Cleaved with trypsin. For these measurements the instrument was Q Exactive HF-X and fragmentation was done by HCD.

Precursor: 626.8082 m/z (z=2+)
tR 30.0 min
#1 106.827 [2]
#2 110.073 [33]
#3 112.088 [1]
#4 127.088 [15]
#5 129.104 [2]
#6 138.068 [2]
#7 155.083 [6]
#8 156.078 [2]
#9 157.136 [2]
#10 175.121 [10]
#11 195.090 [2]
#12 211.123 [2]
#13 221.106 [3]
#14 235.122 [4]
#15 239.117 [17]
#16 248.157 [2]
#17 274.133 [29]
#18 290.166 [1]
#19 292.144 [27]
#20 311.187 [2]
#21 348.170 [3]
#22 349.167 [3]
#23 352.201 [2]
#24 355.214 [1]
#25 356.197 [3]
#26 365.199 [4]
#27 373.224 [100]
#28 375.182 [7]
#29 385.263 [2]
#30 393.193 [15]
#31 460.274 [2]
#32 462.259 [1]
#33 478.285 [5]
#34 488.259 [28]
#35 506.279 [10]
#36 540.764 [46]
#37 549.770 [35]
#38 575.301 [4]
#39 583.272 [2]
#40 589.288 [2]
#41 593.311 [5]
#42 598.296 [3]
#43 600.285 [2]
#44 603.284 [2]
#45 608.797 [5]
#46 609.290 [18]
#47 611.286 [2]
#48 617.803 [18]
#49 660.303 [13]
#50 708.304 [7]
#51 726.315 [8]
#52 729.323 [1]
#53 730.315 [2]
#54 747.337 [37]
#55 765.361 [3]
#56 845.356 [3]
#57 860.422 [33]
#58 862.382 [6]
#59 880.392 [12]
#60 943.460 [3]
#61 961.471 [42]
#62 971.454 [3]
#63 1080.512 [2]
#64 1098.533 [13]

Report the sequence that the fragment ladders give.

The precursor ion (m/z 626.8082, charge 2+) has a neutral mass of 1251.602 Da.

y ladder as read from the C-terminus, with water plus a proton (19.018) as the base:
y1 175.121: +156.103 = R
y3 373.224: +198.103 = possibly P + T (order not shown)
y5 603.284: +230.060 = a gap consistent with D + D
y6 660.303: +57.019 = G
y7 747.337: +87.034 = S
y8 860.422: +113.085 = L/I
y9 961.471: +101.049 = T
y10 1098.533: +137.062 = H
Spacing between the final y ion and MH+: 154.08 = possibly G + P (order not shown)

b series (read from the N-terminus; start 1.007, a proton):
b2 155.083: +154.076 = possibly G + P (order not shown)
b3 292.144: +137.061 = H
b4 393.193: +101.049 = T
b5 506.279: +113.086 = L/I
b6 593.311: +87.032 = S
b8 765.361: +172.050 = possibly D + G (order not shown)
b9 880.392: +115.031 = D
Step from the final b ion to the whole peptide (MH+ - H2O): 354.21 = a gap, not read here

From b 765.361, y 603.284 and the neutral mass: 115.03 = D

What the steps support is [154.076]HTLSGDD[198.103]R; they leave the rest open. L = Leu or Ile.

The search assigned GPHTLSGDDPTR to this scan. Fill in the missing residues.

GP weighs 154.074, for the gap of 154.076.
PT weighs 198.100, for the gap of 198.103.
Calculated mass 1251.584 Da; observed 1251.602 Da.

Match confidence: 0.99
Fragment annotation:
| m/z | ion |
|---|---|
| 110.073 | immonium H |
| 112.088 | immonium R-NH3 |
| 127.088 | a2 |
| 155.083 | b2 |
| 175.121 | y1 |
| 211.123 | int. HT-CO |
| 221.106 | int. HT-H2O |
| 235.122 | int. PH |
| 239.117 | int. HT |
| 274.133 | b3-H2O |
| 292.144 | b3 |
| 352.201 | int. HTL |
| 355.214 | y3-H2O |
| 356.197 | y3-NH3 |
| 365.199 | a4 |
| 373.224 | y3 |
| 375.182 | b4-H2O |
| 393.193 | b4 |
| 478.285 | a5 |
| 506.279 | b5 |
| 540.764 | y10-H2O++ |
| 549.770 | y10++ |
| 575.301 | b6-H2O |
| 589.288 | y11-H2O++ |
| 593.311 | b6 |
| 598.296 | y11++ |
| 603.284 | y5 |
| 617.803 | prec-H2O++ |
| 660.303 | y6 |
| 729.323 | y7-H2O |
| 730.315 | y7-NH3 |
| 747.337 | y7 |
| 765.361 | b8 |
| 860.422 | y8 |
| 862.382 | b9-H2O |
| 880.392 | b9 |
| 943.460 | y9-H2O |
| 961.471 | y9 |
| 1080.512 | y10-H2O |
| 1098.533 | y10 |